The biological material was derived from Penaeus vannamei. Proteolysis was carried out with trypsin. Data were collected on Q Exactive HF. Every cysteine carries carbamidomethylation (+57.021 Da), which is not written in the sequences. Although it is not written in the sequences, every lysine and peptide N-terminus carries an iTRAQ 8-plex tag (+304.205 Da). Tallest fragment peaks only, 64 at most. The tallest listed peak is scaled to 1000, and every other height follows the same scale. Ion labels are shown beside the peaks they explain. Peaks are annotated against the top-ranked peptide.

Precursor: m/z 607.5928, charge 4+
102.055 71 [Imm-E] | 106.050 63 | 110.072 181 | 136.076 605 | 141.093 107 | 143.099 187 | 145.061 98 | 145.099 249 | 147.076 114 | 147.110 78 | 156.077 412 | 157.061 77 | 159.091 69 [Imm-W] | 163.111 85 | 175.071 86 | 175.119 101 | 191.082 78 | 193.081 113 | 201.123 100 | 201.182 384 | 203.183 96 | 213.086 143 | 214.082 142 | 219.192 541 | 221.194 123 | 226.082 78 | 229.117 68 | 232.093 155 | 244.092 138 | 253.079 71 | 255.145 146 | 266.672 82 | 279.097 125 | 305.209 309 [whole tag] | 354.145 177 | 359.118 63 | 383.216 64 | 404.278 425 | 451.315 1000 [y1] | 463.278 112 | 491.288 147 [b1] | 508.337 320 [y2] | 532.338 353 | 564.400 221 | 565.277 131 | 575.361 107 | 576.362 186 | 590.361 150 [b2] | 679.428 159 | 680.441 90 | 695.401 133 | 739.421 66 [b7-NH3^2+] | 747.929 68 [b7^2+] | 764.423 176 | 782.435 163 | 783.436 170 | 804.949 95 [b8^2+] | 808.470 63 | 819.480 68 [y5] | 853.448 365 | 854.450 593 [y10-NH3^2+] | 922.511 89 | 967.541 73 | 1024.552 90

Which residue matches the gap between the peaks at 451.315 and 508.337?
Spacing 57.022 -> glycine (G), residue mass 57.021.

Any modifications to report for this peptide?
No.

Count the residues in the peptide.
Residues: 13.

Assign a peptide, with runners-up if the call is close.
WVLDDKENPDVGK
Confidence in the match: 0.99
Looks chimeric with: VQYSINEDLK/3 at m/z 606.35, with b2 532.338, y2 564.400, y3 679.428, b3 695.401, b4 782.435, y4 808.470, y5 922.511